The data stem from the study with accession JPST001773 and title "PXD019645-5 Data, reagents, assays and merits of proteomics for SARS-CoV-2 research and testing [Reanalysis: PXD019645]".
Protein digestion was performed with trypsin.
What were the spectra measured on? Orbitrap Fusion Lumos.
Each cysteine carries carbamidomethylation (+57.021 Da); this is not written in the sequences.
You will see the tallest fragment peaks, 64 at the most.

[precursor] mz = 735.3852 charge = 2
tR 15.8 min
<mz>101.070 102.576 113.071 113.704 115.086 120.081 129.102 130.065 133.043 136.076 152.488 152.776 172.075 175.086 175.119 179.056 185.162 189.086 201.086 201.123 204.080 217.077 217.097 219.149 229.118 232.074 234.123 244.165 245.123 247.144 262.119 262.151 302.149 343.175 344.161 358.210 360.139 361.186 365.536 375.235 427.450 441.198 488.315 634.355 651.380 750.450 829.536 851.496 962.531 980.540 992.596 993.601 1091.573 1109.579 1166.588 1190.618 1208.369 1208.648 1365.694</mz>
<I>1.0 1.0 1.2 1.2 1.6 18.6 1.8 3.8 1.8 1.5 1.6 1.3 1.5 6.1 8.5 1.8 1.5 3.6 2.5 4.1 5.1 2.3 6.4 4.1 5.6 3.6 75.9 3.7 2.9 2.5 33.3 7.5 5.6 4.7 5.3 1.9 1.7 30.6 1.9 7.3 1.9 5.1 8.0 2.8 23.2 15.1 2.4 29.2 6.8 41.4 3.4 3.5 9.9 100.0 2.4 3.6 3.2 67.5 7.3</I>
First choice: NFVEETVYLLSR, very high, 99%
Mass error: -0.2 ppm | Share of listed intensity explained: 85% | Backbone bonds with an ion: 10 of 11 | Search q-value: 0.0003 | Observed mass: 1468.756 Da
Ion assignments: 120.081 (F immonium) | 136.076 (Y immonium) | 175.119 (y1) | 201.123 (TV internal) | 219.149 (FV-CO internal) | 229.118 (VE internal) | 234.123 (a2) | 245.123 (y2-NH3) | 247.144 (FV internal) | 262.119 (b2) | 262.151 (y2) | 343.175 (b3-H2O) | 344.161 (b3-NH3) | 358.210 (y3-NH3) | 360.139 (EET internal) | 361.186 (b3) | 375.235 (y3) | 488.315 (y4) | 634.355 (y5-NH3) | 651.380 (y5) | 750.450 (y6) | 851.496 (y7) | 962.531 (y8-H2O) | 980.540 (y8) | 1091.573 (y9-H2O) | 1109.579 (y9) | 1190.618 (b10-H2O) | 1208.648 (y10)